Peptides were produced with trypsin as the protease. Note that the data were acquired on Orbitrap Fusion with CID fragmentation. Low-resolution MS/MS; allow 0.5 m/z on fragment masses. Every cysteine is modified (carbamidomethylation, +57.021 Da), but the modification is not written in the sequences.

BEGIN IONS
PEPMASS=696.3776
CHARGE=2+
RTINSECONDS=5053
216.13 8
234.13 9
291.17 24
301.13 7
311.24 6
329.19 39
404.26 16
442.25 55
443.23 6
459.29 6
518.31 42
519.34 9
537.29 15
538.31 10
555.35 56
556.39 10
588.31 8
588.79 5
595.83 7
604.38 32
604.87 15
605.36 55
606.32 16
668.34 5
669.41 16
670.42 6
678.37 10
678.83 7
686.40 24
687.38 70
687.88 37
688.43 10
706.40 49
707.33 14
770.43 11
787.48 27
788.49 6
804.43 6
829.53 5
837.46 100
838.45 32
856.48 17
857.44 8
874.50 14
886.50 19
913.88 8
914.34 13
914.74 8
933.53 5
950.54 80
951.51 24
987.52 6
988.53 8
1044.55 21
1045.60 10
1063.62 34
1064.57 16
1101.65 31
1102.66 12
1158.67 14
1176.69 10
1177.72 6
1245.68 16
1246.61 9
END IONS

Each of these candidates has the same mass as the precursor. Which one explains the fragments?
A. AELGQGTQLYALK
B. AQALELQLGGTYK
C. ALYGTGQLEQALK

Answer: C
Matched b and y ions per candidate: 2 for A, 1 for B and 10 for C.

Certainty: high, 99%
Fragment ions:
y4	459.29
y5	588.31
y7	829.53
y8	886.50
y9	987.52
y10	1044.55
y11²⁺	604.38
b8	804.43
b9	933.53
b12	1245.68
b8-NH3	787.48
precursor-H2O²⁺	687.38
b8-NH3 iso1	788.49
y10 iso1	1045.60
b12 iso1	1246.61